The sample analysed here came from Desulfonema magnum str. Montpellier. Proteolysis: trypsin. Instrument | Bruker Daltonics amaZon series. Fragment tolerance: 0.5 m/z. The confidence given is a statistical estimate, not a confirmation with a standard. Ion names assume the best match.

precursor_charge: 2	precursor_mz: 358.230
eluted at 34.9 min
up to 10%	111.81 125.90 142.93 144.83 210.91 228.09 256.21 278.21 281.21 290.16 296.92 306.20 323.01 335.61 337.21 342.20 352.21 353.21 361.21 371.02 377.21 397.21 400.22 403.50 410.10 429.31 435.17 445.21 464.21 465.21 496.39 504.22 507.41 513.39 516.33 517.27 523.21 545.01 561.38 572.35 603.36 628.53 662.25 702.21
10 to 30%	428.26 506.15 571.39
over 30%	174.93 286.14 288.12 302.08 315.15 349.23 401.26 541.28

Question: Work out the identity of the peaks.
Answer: 174.93 y1, 288.12 y2, 401.26 y3, 571.39 y5, 286.14 y5(2+), 144.83 b2, 315.15 b4, 428.26 b5, 541.28 b6, 523.21 b6-18, 400.22 a5, 349.23 parent-18(2+)

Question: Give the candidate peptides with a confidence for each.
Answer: SGIGIIR
Reliability: 95%